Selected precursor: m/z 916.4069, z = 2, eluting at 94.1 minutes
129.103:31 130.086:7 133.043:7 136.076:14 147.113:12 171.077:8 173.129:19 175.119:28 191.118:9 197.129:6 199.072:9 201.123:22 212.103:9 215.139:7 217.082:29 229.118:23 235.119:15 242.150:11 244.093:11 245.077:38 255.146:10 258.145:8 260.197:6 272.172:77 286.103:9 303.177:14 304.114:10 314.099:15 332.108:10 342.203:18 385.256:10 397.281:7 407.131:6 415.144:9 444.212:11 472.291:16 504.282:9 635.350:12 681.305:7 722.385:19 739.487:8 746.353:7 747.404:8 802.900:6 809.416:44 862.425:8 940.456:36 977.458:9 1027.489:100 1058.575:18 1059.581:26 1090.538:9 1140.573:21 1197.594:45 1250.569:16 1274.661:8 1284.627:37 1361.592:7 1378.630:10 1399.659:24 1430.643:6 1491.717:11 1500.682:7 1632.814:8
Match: DESTDSGLSMSSYSIPR [0.99]
Modified residues: none | Calculated monoisotopic mass: 1830.7942 Da | Share of listed intensity explained: 60% | Bonds covered: 15 of 16 | Protein match: Transcriptional coactivator YAP1 (Yap1, P46938) | Residues: 380-396 | Organism: Mus musculus | Observed mass: 1830.799 Da | Stretches of unproven order: D1-E2
Peak assignments:
y1 175.12
y2 272.17
y3 385.26
y4 472.29
y5 635.35
y6 722.39
y7 809.42
y8 940.46
y9 1027.49
y10 1140.57
y11 1197.59
y12 1284.63
y13 1399.66
b2 245.08
b3 332.11
y2-NH3 255.15
b3-H2O 314.10
b4-H2O 415.14
a2 217.08
a3 304.11
int. LS-CO 173.13
int. LS 201.12
int. SGL 258.15
immonium Y 136.08

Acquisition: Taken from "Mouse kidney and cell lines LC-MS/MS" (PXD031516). The sample was sourced from Mus musculus. Sample details: genotype: wild type. Protein cleavage by trypsin. Fragmentation method: HCD.